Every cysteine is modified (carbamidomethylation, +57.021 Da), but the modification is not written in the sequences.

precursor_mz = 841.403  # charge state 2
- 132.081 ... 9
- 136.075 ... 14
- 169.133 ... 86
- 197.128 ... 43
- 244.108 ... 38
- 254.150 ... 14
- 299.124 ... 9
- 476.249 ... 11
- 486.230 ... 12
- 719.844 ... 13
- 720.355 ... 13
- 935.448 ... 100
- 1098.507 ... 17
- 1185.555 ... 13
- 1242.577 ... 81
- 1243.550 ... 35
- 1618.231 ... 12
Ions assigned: 935.448 y(8); 1098.507 y(9) +Y; 1185.555 y(10) +S; 1242.577 y(11) +G; 719.844 y(13)(2+) +PV; 244.108 b(2) +GW; 486.230 y(4)-NH3; 169.133 internal PV-CO; 197.128 internal PV; 254.150 internal PVG; 136.075 Imm-Y
Peptide call: GWPVGSYPTYAEAQR (highly likely)
Cleavages seen: 5 of 14 | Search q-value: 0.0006 | Neutral mass: 1680.791 Da | Order taken from the database: G1-W2, P3-V4, P8-R15

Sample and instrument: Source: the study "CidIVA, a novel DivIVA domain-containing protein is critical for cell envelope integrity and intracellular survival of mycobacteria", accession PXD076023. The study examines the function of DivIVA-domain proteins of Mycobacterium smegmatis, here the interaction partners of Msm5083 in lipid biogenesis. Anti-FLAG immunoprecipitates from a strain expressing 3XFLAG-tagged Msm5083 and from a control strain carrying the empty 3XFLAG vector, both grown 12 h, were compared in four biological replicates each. The sample: organism: Mycobacterium smegmatis; material: cell lysate immunoprecipitate; treatment: anti-FLAG pull-down; time: 12 h growth. Enzymatic digestion was performed using trypsin. Instrument: orbitrap, HCD.